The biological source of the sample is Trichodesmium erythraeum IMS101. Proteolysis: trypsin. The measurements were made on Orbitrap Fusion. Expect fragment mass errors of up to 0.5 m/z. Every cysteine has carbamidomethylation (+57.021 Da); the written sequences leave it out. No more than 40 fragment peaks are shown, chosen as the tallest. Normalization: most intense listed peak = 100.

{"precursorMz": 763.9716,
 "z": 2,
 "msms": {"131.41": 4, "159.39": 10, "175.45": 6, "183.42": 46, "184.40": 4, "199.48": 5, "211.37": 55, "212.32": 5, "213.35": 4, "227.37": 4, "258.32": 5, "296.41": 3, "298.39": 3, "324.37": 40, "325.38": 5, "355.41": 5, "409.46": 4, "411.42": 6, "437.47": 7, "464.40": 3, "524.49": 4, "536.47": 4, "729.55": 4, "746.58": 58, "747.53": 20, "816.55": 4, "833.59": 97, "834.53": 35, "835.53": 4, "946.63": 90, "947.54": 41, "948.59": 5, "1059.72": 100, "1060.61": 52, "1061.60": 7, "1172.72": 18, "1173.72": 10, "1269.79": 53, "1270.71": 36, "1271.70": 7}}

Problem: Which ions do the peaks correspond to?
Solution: 175.45 y1, 536.47 y4, 746.58 y6, 833.59 y7, 946.63 y8, 1059.72 y9, 1172.72 y10, 1269.79 y11, 159.39 b2, 258.32 b3, 355.41 b4, 729.55 y6-NH3, 816.55 y7-NH3, 747.53 y6 M+1, 834.53 y7 M+1, 947.54 y8 M+1, 1060.61 y9 M+1, 1173.72 y10 M+1, 1270.71 y11 M+1

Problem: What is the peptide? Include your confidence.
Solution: SAVPIIISPITFIR
Conf.: almost certain, 99%

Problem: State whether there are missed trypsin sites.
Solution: None present.

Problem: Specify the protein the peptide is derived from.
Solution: 5-methyltetrahydropteroyltriglutamate--homocysteine methyltransferase (metE, Q117R7), residues 150 to 163.